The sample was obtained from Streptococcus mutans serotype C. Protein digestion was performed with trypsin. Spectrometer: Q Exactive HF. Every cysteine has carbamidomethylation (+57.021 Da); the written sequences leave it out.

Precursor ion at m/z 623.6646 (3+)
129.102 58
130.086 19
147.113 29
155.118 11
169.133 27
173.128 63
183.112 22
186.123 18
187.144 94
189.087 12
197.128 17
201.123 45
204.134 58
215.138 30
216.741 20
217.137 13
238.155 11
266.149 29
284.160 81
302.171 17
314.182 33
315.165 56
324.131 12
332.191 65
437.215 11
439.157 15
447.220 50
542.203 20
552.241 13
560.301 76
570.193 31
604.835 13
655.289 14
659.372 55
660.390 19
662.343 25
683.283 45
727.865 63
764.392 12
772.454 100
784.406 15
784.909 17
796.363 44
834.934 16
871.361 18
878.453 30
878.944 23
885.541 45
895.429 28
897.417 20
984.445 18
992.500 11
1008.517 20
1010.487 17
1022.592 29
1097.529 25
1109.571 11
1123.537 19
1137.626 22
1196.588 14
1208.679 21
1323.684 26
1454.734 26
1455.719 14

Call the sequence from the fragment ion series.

A precursor at m/z 623.6646 with charge 3+ means a neutral mass of 1867.972 Da.

y-ion series, C-terminus onward, starting at 19.018 (water plus a proton):
y1 147.113: +128.095 = K
y2 204.134: +57.021 = G
y3 332.191: +128.057 = Q
y4 447.220: +115.029 = D
y5 560.301: +113.081 = L/I
y6 659.372: +99.071 = V
y7 772.454: +113.082 = L/I
y8 885.541: +113.087 = L/I
y9 1022.592: +137.051 = H
y10 1137.626: +115.034 = D
y12 1323.684: +186.058 = tentatively A + D, or E + G, order unknown
y13 1454.734: +131.050 = M
Step from the final y ion to the whole peptide (MH+): 414.25 = an unassigned stretch

The b ions, taken from the N-terminus, build up from a proton (1.007):
b2 201.123: +200.116 = tentatively L/I + S, or T + V, order unknown
b3 302.171: +101.048 = T
b? 984.445: +682.274 = an unassigned stretch
b? 1097.529: +113.084 = L/I

Between the cleavages of b 302.171 and y 1454.734, by the precursor mass: 113.08 = L/I

That gives {200.116}TLM{186.058}DHLLVLDQGK; these steps do not settle the rest. I and L are not distinguished.

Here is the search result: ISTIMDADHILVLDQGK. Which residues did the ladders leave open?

200.116 Da is IS, whose residues add up to 200.116.
186.058 Da is DA, whose residues add up to 186.064.
The whole peptide comes to 1867.971 Da, against 1867.972 measured.

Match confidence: 0.99
Annotation:
- 147.11: y(1)
- 204.13: y(2)
- 332.19: y(3)
- 447.22: y(4)
- 560.30: y(5)
- 659.37: y(6)
- 772.45: y(7)
- 885.54: y(8)
- 1022.59: y(9)
- 1137.63: y(10)
- 604.84: y(11)++
- 1323.68: y(12)
- 662.34: y(12)++
- 1454.73: y(13)
- 727.87: y(13)++
- 784.41: y(14)++
- 834.93: y(15)++
- 878.45: y(16)++
- 201.12: b(2)
- 302.17: b(3)
- 984.45: b(9)
- 1097.53: b(10)
- 129.10: y(1)-H2O
- 130.09: y(1)-NH3
- 186.12: y(2)-H2O
- 314.18: y(3)-H2O
- 315.17: y(3)-NH3
- 183.11: b(2)-H2O
- 284.16: b(3)-H2O
- 173.13: a(2)
- 187.14: int(TI-CO)
- 189.09: int(ST)
- 197.13: int(TI-H2O)
- 215.14: int(TI)
- 324.13: int(ADH)
- 437.22: int(ADHI)
- 439.16: int(DADH)
- 784.91: y(14)++ isotope